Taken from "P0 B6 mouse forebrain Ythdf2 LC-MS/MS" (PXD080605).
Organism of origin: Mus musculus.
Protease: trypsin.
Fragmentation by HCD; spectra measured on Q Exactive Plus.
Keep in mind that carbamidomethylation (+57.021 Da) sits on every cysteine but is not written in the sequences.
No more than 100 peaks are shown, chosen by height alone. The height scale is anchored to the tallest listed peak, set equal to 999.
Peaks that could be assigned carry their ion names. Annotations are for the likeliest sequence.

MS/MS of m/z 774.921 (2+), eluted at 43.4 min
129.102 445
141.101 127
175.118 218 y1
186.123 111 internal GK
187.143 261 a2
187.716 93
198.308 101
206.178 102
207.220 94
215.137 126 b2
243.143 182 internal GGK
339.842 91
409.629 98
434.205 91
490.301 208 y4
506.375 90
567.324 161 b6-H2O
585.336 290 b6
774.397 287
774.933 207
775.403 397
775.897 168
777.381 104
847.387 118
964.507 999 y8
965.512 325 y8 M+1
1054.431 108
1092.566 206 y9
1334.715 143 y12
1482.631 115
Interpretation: TLGGKQPVYDTTIR, probability 90%
Theoretical neutral mass: 1547.8308 Da
Share of listed intensity explained: 53%
Bonds covered: 5 of 13
Protein match: Microtubule-actin cross-linking factor 1, isoforms 6/7 (Macf1, Q69ZZ9)
Location: 2517-2530